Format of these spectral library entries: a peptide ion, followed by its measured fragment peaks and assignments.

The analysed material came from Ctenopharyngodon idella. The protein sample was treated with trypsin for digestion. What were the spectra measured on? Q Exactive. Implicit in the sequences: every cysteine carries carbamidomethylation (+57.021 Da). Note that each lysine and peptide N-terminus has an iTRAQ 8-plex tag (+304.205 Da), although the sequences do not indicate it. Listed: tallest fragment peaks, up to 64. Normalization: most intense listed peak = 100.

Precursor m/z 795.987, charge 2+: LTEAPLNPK
143.1002 [56]
145.1093 [58]
147.1091 [6]
161.1105 [9]
188.1510 [6]
201.1059 [7]
201.1832 [90]
203.1836 [6]
219.1940 [42]
221.1943 [7]
284.1805 [10]
304.2263 [10]
305.2102 [26] cleaved tag
325.1857 [20] int. PLN
328.6596 [9]
390.3013 [10] a1
418.2949 [89] b1
451.3178 [19] y1
501.3313 [10] b2-H2O
519.3423 [19] b2
548.3707 [100] y2
620.3845 [7] a3
648.3897 [48] b3
662.4091 [7] y3
719.4203 [81] b4
786.9795 [6] p-H2O++
867.1063 [6]
872.5445 [30] y5
929.5624 [8] b6
943.5797 [8] y6
1043.5923 [36] b7
1173.6602 [8] y8
1286.7405 [23]
1287.7694 [9]
Match probability: 99%